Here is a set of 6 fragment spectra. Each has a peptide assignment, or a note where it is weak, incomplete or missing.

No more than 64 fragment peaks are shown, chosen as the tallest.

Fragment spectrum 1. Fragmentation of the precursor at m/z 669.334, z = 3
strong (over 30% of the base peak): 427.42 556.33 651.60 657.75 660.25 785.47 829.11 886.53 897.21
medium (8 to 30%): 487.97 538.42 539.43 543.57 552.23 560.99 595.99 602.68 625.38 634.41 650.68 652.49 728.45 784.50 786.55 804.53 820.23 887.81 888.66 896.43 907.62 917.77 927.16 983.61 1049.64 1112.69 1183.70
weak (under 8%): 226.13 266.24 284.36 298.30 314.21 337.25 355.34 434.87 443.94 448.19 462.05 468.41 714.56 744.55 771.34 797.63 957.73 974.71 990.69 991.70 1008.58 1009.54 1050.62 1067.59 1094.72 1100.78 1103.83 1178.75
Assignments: 284.36: y2 +EK[+8.0142], 728.45: y6, 785.47: y7 +G, 886.53: y8 +T, 443.94: y8²⁺, 1049.64: y9 +Y, 1178.75: y10 +E, 771.34: y13²⁺ +K[+8.0142]IN, 829.11: y14²⁺ +D, 897.21: y15²⁺ +K[+8.0142], 714.56: b6, 957.73: b8 +NE, 560.99: b9²⁺ +Y, 797.63: b14²⁺, 266.24: y2-H2O, 434.87: y8-H2O²⁺, 602.68: b10-H2O²⁺, 917.77: b16-H2O²⁺, 786.55: y7 iso1, 1050.62: y9 iso1
Rank 1: NVK[+8.0142]DK[+8.0142]INEYTGSNNEEK[+8.0142] - high

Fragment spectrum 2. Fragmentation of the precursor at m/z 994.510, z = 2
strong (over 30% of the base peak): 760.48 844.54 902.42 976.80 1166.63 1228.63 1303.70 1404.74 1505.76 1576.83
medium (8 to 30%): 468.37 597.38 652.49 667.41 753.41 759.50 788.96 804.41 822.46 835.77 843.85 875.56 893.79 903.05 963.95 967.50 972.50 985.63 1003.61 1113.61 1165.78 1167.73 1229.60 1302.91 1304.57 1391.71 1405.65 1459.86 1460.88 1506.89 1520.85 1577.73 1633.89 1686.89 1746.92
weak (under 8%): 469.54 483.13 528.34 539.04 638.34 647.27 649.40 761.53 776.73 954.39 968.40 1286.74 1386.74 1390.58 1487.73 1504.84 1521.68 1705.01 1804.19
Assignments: 468.37: y4, 597.38: y5 +E, 760.48: y6 +Y, 875.56: y7 +D, 1003.61: y8 +Q, 1166.63: y9 +Y, 1303.70: y10 +H, 652.49: y10²⁺, 1404.74: y11 +T, 1505.76: y12 +T, 753.41: y12²⁺, 1576.83: y13 +A, 788.96: y13²⁺, 1705.01: y14 +Q, 822.46: b8, 1113.61: b10 +YQ, 1228.63: b11 +D, 1391.71: b12 +Y, 1520.85: b13 +E, 1633.89: b14 +L, 1746.92: b15 +I, 1286.74: y10-NH3, 1386.74: y11-H2O, 1487.73: y12-H2O, 1686.89: y14-H2O, 667.41: b7-H2O, 804.41: b8-H2O, 967.50: b9-H2O, 902.42: y15²⁺ or b16²⁺, 469.54: y4 iso1, 761.53: y6 iso1, 968.40: b9-H2O iso1, 1167.73: y9 iso1, 1229.60: b11 iso1, 1304.57: y10 iso1, 1405.65: y11 iso1, 1506.89: y12 iso1, 1521.68: b13 iso1, 1577.73: y13 iso1
Rank 1: AIVQATTHYQDYELIGR[+10.0083] - high

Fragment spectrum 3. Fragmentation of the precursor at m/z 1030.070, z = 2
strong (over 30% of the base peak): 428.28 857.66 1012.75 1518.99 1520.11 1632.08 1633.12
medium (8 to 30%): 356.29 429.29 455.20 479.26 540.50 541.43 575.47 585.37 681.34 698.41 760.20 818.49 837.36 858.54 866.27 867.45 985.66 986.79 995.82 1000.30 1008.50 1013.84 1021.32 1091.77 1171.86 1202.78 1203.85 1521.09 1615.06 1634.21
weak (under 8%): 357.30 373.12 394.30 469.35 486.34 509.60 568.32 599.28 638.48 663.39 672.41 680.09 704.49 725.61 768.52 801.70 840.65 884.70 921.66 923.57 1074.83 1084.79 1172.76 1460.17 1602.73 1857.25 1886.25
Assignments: 575.47: y5, 857.66: y8 +PGQ, 985.66: y9 +K, 1084.79: y10 +V, 1171.86: y11 +S, 1518.99: y14 +PSY, 760.20: y14²⁺, 1632.08: y15 +I, 923.57: y17²⁺ +VD, 428.28: b3 +[+57.0215]-RVD, 541.43: b4 +I, 638.48: b5 +P, 725.61: b6 +S, 1074.83: b9 +YSV, 1202.78: b10 +K, 840.65: y8-NH3, 1615.06: y15-NH3, 1021.32: precursor-H2O²⁺, 429.29: b3 iso1, 858.54: y8 iso1, 986.79: y9 iso1, 1172.76: y11 iso1, 1203.85: b10 iso1, 1520.11: y14 iso1, 1633.12: y15 iso1
Rank 1: [+57.0215]-RVDIPSYSVKPGQTISVR - fairly high

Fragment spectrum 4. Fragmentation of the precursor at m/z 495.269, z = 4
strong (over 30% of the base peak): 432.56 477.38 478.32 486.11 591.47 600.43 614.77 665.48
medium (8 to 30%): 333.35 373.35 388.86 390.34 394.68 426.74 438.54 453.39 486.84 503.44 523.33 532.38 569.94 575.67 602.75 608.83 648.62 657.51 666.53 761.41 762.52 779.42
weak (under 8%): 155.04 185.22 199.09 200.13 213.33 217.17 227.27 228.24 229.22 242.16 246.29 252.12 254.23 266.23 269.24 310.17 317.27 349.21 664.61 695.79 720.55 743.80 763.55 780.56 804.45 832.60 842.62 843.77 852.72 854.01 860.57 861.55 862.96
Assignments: 155.04: y1 +K[+8.0142], 254.23: y2 +V, 453.39: y4 +QA, 665.48: y6 +PD, 333.35: y6²⁺, 779.42: y7 +N, 390.34: y7²⁺, 614.77: y17³⁺, 532.38: b10²⁺, 600.43: b11²⁺ +K[+8.0142], 657.51: b12²⁺ +N, 862.96: b16²⁺, 761.41: y7-H2O, 523.33: b10-H2O²⁺, 591.47: b11-H2O²⁺, 854.01: b16-H2O²⁺, 602.75: y11²⁺ or b17-H2O³⁺, 608.83: b17³⁺ or y17-H2O³⁺, 666.53: y6 iso1, 780.56: y7 iso1
Rank 1: K[+8.0142]GNR[+10.0083]PGFSNSK[+8.0142]NPDQAVK[+8.0142] - high

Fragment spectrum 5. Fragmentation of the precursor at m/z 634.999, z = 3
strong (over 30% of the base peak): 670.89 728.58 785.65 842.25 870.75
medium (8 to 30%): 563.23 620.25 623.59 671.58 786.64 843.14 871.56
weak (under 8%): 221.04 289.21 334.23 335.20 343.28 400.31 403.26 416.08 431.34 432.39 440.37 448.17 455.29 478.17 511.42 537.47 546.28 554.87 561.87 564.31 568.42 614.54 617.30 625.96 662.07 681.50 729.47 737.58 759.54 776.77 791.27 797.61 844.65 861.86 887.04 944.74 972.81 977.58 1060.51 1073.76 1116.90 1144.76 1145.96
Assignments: 568.42: y4, 681.50: y5 +L, 844.65: y6 +Y, 1073.76: y8 +TQ, 537.47: y8²⁺, 1144.76: y9 +A, 670.89: y11²⁺ +PV, 728.58: y12²⁺ +D, 785.65: y13²⁺ +N, 842.25: y14²⁺ +L, 561.87: y14³⁺, 870.75: y15²⁺ +G, 221.04: b2 +YG, 448.17: b4 +LN, 563.23: b5 +D, 759.54: b7 +PV, 662.07: y11-H2O²⁺, 546.28: b5-NH3, 564.31: b5 iso1
Rank 1: YGLNDPVATQYLHYLK[+8.0142] - high

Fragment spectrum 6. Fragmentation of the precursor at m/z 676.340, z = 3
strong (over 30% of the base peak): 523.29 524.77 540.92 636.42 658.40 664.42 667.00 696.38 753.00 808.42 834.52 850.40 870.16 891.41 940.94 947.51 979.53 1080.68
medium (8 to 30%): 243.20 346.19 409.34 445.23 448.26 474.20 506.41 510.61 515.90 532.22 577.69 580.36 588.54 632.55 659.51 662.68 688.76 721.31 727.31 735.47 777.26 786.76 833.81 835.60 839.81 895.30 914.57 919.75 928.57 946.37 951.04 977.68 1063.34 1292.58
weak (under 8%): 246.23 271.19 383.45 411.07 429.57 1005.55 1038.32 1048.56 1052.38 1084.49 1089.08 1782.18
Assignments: 246.23: y2 +VK, 409.34: y3 +Y, 523.29: y4 +N, 636.42: y5 +L, 735.47: y6 +V, 850.40: y7 +D, 979.53: y8 +E, 1080.68: y9 +T, 540.92: y9²⁺, 271.19: b2 +[+26.0157]-ML, 664.42: b5 +YDD, 777.26: b6 +L, 834.52: b7 +G, 947.51: b8 +I, 474.20: b8²⁺, 1048.56: b9 +T, 524.77: b9²⁺, 1292.58: b11 +ED, 696.38: b12²⁺ +V, 753.00: b13²⁺ +L, 891.41: b15²⁺ +NY, 940.94: b16²⁺ +V, 588.54: y10-H2O²⁺, 870.16: y15-H2O²⁺, 515.90: b9-H2O²⁺, 580.36: b10-H2O²⁺, 243.20: a2, 835.60: b7 iso1
Rank 1: [+26.0157]-MLYDDLGITEDVLNYVK - medium

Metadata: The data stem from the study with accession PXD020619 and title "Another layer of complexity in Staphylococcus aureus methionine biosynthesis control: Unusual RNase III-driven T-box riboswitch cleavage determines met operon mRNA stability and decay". The analysed material came from Staphylococcus aureus subsp. aureus str. Newman. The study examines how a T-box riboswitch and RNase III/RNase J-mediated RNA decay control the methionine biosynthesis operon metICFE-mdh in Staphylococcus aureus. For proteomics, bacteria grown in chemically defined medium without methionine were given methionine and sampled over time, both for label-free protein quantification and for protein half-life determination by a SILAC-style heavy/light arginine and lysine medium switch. Proteins were digested with trypsin. Expect fragment mass errors of up to 0.5 m/z.